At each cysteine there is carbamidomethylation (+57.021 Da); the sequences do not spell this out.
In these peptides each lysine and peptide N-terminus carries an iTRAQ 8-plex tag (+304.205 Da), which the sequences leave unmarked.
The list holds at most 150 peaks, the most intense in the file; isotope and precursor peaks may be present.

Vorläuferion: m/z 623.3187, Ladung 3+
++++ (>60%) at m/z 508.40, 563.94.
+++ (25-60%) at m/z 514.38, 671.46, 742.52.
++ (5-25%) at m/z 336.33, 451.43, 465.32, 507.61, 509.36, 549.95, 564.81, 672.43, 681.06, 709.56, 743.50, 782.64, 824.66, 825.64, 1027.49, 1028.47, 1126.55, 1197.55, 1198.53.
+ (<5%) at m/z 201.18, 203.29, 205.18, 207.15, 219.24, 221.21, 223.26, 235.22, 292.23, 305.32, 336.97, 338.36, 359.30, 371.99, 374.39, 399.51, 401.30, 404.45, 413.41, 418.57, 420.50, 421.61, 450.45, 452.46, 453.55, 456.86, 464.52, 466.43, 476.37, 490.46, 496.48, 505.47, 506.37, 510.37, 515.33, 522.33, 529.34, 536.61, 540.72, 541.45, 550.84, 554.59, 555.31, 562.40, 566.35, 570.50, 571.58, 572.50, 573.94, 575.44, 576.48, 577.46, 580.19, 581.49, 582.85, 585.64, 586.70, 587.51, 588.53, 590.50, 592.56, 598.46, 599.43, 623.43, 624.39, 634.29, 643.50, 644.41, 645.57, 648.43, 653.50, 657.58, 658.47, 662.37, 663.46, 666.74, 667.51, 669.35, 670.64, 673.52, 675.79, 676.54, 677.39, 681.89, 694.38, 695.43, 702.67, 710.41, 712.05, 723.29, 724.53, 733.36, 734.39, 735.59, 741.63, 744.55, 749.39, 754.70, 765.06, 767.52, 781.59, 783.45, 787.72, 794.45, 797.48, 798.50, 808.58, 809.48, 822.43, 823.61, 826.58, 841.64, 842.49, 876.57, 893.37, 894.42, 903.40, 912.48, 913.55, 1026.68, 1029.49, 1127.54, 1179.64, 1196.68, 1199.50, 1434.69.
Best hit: CGFQDDVAYGK
Probability: 99%
Modifications: only the fixed ones | Calculated monoisotopic mass: 1866.9396 Da | Backbone bonds with an ion: 8 of 10 | From protein: Unconventional myosin-Id (Myo1d, Q63357) | Measured neutral mass: 1866.934 Da
Ion assignments: 508.40 y2; 563.94 b7^2; 671.46 y3; 742.52 y4; 514.38 b6^2; 1027.49 b6; 681.06 b9^2; 451.43 y1; 1197.55 b8; 509.36 y2 isotope; 672.43 y3 isotope; 709.56 b10^2; 1028.47 b6 isotope; 1198.53 b8 isotope; 743.50 y4 isotope; 465.32 b1; 336.33 y3^2; 1126.55 b7; 1127.54 b7 isotope; 669.35 b3; 452.46 y1 isotope; 371.99 y4^2; 797.48 b4; 590.50 b8-H2O^2; 798.50 b4 isotope; 466.43 b1 isotope

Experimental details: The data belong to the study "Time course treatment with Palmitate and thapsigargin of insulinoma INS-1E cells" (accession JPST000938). In terms of species, the sample is from Rattus rattus. Sample conditions: material: INS-1E insulinoma cells; strain: INS-1E. The proteins underwent trypsin digestion. The instrument in this experiment was LTQ Orbitrap Velos; ions were fragmented by CID. The fragment scans are low resolution (about ±0.5 m/z).